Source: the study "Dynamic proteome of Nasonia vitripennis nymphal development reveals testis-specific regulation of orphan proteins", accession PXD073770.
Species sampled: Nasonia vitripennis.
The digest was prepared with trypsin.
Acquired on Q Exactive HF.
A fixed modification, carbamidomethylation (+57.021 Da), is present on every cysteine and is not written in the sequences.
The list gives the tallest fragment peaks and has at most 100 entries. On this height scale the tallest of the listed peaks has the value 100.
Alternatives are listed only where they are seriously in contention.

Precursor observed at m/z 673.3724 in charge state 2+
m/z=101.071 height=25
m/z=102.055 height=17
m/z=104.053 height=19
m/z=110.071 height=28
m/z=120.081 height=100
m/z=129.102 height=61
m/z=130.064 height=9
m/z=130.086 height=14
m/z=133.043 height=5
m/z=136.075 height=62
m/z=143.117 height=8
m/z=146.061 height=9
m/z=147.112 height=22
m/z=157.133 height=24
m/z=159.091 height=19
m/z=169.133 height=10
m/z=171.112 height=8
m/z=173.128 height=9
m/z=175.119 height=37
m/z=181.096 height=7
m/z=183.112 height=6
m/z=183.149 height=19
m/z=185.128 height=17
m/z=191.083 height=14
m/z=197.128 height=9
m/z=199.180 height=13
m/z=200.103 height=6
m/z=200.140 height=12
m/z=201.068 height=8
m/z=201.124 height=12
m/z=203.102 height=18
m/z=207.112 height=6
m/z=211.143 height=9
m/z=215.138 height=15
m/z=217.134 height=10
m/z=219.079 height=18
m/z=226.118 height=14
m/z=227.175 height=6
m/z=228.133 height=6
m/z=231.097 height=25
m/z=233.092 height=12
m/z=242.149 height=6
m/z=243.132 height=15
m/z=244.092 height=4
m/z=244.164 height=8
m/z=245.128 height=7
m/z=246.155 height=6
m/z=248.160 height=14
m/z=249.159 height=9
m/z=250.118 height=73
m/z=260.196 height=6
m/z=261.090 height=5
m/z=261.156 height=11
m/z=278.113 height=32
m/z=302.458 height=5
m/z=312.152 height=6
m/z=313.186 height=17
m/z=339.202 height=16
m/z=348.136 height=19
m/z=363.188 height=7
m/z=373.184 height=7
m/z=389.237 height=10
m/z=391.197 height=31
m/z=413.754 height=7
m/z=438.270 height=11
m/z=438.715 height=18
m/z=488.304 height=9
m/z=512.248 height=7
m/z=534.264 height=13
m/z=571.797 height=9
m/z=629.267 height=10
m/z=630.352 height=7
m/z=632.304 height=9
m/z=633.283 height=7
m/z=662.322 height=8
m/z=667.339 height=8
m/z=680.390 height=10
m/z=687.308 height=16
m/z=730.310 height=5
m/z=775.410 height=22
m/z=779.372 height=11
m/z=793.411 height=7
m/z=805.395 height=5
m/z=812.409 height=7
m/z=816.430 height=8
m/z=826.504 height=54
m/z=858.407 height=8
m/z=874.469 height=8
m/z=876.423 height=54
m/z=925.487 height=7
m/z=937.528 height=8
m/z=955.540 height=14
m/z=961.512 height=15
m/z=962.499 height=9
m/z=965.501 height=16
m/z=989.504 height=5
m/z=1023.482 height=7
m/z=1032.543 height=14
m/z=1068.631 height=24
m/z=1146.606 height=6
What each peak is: 250.118 a2 | 136.075 immonium Y | 129.102 y1-H2O | 826.504 y7 | 278.113 b2 | 391.197 b3 | 101.071 immonium Q | 1068.631 y9 | 147.112 y1 | 102.055 immonium E | 339.202 int PQL | 130.086 y1-NH3 | 955.540 y8 | 438.270 int PQLV | 389.237 y3 | 488.304 y4 | 937.528 y8-H2O | 373.184 b3-H2O | 413.754 y7(2+) | 261.090 b2-NH3
Best match: NYLEPQLVLEK (confident)
Mods: none | Explained intensity: 33% | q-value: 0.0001 | Protein match: Periodic tryptophan protein 1 homolog (100114956, A0A7M7G175) | Residues: 399-409